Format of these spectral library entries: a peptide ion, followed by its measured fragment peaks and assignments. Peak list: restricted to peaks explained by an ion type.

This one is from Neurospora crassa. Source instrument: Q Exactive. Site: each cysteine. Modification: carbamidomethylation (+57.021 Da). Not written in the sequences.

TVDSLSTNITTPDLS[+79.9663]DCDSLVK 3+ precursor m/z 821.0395
<peaks>
129.1026 (294) (y1-H2O)
130.0868 (202) (y1-NH3)
147.1132 (332) (y1)
173.1288 (999) (a2)
183.1130 (64) (b2-H2O)
201.1237 (384) (b2)
246.1813 (130) (y2)
298.1417 (101) (b3-H2O)
303.1311 (60) (internal STN)
316.1503 (130) (b3)
385.1695 (80) (b4-H2O)
403.1858 (93) (b4)
416.2180 (62) (internal LSTN)
446.2993 (103) (y4)
498.2583 (60) (b5-H2O)
615.7899 (173) (y11-H3PO4 2+)
664.7794 (78) (y11 2+)
721.3603 (85) (y6)
905.4111 (94) (y8-H3PO4)
1018.4999 (117) (y9-H3PO4)
1133.5223 (58) (y10-H3PO4)
1230.5696 (195) (y11-H3PO4)
</peaks>
Est. probability: 0.98